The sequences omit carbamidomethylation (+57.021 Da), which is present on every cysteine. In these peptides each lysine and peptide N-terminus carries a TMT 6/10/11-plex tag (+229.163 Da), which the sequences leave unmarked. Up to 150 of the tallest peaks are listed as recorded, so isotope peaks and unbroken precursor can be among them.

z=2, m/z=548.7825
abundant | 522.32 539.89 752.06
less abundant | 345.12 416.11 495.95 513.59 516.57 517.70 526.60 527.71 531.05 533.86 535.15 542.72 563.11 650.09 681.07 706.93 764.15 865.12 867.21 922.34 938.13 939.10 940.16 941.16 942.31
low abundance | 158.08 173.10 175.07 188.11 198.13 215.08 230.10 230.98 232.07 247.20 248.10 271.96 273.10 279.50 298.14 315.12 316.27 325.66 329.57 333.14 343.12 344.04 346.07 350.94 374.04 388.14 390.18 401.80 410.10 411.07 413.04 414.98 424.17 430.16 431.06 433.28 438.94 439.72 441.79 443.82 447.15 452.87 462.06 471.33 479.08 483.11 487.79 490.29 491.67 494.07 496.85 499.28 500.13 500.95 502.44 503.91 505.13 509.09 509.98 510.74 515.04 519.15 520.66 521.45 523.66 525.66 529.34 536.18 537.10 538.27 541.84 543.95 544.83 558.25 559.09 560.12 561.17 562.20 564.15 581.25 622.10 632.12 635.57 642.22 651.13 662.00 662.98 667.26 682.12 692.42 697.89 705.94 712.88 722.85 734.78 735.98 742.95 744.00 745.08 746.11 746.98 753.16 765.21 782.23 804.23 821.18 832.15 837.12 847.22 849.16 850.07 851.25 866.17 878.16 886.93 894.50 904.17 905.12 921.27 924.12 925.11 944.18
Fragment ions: y2 at 232.07, b1 at 345.12, a2 at 388.14, b2 at 416.11, y4 at 447.15, y5 at 533.86, a3 at 535.15, p-H2O++ at 539.89, b3 at 563.11, b3 M+1 at 564.15, b4-H2O at 632.12, b4 at 650.09, b4 M+1 at 651.13, y6 at 681.07, y6 M+1 at 682.12, b5-H2O at 746.11, b5-H2O M+1 at 746.98, y7 at 752.06, y7 M+1 at 753.16, b5 at 764.15, b5 M+1 at 765.21, b6-H2O at 847.22, b6 at 865.12, b6 M+1 at 866.17, b7-H2O at 904.17, b7 at 922.34
Possible identities:
#1 DAFSNTGR - near certain
Chemical formula: C43[13C]4H74N13[15N]O16
Calculated monoisotopic mass: 1095.5512 Da
Error: -0.7 ppm
Bonds covered: 7 of 7
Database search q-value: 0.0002
Protein: Translation initiation factor IF-3, mitochondrial (Mtif3, Q9CZD5)
Protein's organism: Mus musculus

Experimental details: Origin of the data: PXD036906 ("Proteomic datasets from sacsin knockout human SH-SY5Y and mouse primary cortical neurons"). In terms of species, the sample is from Mus musculus. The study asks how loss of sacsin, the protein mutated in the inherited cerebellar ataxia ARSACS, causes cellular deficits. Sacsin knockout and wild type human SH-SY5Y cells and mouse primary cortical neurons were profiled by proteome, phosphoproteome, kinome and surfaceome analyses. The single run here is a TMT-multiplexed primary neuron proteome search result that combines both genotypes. Enzyme: trypsin. Fragmentation: CID. Fragment masses are of low resolution, good to about 0.5 m/z.